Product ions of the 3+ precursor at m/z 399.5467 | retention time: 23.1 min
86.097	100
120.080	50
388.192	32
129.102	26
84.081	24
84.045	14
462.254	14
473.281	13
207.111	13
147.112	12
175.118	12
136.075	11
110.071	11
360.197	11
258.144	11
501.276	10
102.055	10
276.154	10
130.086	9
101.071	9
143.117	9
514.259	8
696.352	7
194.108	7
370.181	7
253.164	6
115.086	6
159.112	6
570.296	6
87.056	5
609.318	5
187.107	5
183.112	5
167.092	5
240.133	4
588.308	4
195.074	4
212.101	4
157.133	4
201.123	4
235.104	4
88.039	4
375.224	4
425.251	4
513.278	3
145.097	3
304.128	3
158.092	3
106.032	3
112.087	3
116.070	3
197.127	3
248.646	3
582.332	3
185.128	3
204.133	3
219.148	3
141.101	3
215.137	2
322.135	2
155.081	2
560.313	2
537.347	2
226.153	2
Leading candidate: RSGSISFSVEK
How sure: almost certain
Modifications: none | Monoisotopic mass: 1195.6197 Da | Mass error: -1.2 ppm | Matched intensity: 72% | Protein match: Ribosomal eL28/Mak16 domain-containing protein (PTTT1_LOCUS44588, A0A8J9SD54) | Protein's organism: Phaeodactylum tricornutum | Neutral mass: 1195.618 Da | Residues the ladder does not order: R1-S4
Marked peaks: E-H2O immonium at 84.05; K-NH3 immonium at 84.08; L/I immonium at 86.10; E immonium at 102.06; R-NH3 immonium at 112.09; F immonium at 120.08; y1-H2O at 129.10; y1-NH3 at 130.09; y1 at 147.11; int. SV-CO at 159.11; int. SI-H2O at 183.11; int. SV at 187.11; int. SI at 201.12; int. SF-CO at 207.11; int. SF at 235.10; y2-H2O at 258.14; y2 at 276.15; a4 at 360.20; b4-H2O at 370.18; y3 at 375.22; b4 at 388.19; y4 at 462.25; a5 at 473.28; b5 at 501.28; a6 at 560.31; b6-H2O at 570.30; b6 at 588.31; y5 at 609.32; y6 at 696.35

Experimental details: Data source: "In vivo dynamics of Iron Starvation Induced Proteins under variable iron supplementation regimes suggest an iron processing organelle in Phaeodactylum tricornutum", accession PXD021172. Organism of origin: Phaeodactylum tricornutum. Recorded for this sample: material: cells. Digestion of the proteins employed trypsin. The instrument used was Q Exactive Plus.